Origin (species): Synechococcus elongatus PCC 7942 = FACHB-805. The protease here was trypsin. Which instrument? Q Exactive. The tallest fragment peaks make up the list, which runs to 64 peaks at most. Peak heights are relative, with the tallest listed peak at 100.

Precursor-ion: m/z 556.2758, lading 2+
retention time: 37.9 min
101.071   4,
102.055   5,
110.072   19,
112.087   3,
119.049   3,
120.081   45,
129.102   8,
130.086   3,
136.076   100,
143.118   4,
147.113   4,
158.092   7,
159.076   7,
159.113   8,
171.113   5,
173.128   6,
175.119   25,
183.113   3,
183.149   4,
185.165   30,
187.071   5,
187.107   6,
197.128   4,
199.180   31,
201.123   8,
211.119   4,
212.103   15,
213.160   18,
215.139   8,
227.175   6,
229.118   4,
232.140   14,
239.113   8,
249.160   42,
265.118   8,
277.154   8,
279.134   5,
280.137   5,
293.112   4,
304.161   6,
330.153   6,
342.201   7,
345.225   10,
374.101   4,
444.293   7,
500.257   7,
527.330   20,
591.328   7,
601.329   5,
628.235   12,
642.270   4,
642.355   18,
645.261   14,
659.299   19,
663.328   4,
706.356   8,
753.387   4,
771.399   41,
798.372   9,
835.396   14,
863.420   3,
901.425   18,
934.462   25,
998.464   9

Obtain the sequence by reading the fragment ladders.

Precursor at m/z 556.2758 and 2+, hence neutral mass 1110.537 Da.

With water plus a proton (19.018) as the starting point, the y ladder from the C-terminus reads:
y1 175.119: +156.101 = R
y2 232.140: +57.021 = G
y3 345.225: +113.085 = L/I
y4 444.293: +99.068 = V
y5 591.328: +147.035 = M(+15.99)
y6 706.356: +115.028 = D
y7 835.396: +129.040 = E
y8 998.464: +163.068 = Y
Subtract the last y ion from the whole peptide (MH+): 113.08 = L/I

Record: peptide IYEDM(ox)VLGR, matched; mass 1110.538 Da, calculated. Caveat: nothing in these steps tells L from I.

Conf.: secure
What each peak is:
136.08  Y immonium
249.16  a2
771.40  y7-64
175.12  y1
934.46  y8-64
527.33  y5-64
642.36  y6-64
232.14  y2
835.40  y7
345.23  y3
998.46  y8
706.36  y6
277.15  b2
444.29  y4
158.09  y1-17
591.33  y5
102.06  E immonium
112.09  R-17 immonium